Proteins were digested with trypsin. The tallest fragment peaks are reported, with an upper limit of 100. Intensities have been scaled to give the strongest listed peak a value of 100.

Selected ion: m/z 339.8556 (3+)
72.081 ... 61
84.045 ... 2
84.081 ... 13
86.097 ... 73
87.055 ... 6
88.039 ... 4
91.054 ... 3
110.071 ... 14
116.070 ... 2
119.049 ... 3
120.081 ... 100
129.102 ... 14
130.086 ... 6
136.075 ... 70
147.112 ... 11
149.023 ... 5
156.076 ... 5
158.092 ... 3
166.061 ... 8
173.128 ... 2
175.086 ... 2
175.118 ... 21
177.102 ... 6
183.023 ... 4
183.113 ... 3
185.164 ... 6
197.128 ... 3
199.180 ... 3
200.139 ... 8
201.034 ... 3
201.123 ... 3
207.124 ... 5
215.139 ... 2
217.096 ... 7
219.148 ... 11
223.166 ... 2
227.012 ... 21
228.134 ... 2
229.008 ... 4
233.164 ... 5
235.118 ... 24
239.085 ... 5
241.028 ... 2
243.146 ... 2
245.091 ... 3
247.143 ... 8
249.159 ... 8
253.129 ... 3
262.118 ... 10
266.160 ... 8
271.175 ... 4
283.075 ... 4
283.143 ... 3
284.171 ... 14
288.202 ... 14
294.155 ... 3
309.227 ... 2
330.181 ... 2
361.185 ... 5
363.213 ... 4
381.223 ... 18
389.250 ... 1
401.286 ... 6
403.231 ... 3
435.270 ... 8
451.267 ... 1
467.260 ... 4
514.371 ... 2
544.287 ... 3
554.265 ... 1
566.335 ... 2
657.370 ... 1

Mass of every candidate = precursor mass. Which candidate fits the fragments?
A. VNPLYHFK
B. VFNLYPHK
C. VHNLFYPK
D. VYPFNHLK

Answer: B
Compare the matched b and y ions: 1 for A, 7 for B, 1 for C and 1 for D.

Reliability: secure, 99%
Peak identities: imm(V) 72.081; imm(K-NH3) 84.081; imm(L/I) 86.097; imm(N) 87.055; imm(H) 110.071; imm(F) 120.081; y1-H2O 129.102; y1-NH3 130.086; imm(Y) 136.075; y1 147.112; int. NL-CO 200.139; int. PH-CO 207.124; a2 219.148; int. NL 228.134; int. PH 235.118; b2 247.143; int. FN 262.118; y2-H2O 266.160; y2 284.171; b3 361.185; y3-H2O 363.213; y3 381.223; y4 544.287; y5 657.370